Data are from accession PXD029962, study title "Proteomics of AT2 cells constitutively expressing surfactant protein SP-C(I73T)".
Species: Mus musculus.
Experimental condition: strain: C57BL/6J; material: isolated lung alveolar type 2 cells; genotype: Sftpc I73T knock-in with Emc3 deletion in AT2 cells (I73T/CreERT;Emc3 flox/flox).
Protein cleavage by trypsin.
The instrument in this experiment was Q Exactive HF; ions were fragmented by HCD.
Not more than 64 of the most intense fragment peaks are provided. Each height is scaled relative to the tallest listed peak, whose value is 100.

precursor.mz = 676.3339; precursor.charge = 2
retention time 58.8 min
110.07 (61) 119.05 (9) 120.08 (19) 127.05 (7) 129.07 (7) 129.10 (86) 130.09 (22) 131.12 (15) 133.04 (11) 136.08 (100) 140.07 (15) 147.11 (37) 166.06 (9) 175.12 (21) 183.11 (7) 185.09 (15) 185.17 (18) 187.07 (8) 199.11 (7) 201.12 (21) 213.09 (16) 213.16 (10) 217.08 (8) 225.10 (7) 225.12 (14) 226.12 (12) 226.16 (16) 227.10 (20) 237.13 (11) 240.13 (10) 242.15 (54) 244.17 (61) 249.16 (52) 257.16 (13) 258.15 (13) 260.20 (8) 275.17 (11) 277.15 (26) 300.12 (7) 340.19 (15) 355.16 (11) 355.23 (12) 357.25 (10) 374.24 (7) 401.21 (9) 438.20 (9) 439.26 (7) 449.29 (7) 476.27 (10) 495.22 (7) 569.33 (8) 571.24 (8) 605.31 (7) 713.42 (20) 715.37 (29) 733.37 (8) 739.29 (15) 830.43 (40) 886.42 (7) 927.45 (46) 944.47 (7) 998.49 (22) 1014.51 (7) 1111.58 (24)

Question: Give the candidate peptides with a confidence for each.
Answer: LYMNPGAESELK (99%)

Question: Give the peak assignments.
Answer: immonium Y at 136.08 | y1-H2O at 129.10 | a2 at 249.16 | y8 at 830.43 | y1 at 147.11 | b2 at 277.15 | y1-NH3 at 130.09 | int(PGA) at 226.12 | int(PGAE) at 355.16 | y4 at 476.27 | y2 at 260.20 | int(PGAESE) at 571.24 | y7 at 733.37 | y5 at 605.31 | y9 at 944.47
Further peaks fit a co-eluting peptide: IQIAPDSGGLPER/2 at m/z 676.87, with y1 at 175.12 | b2 at 242.15 | b3 at 355.23 | y3 at 401.21 | y7 at 715.37 | y9 at 927.45 | y10 at 998.49 | y11 at 1111.58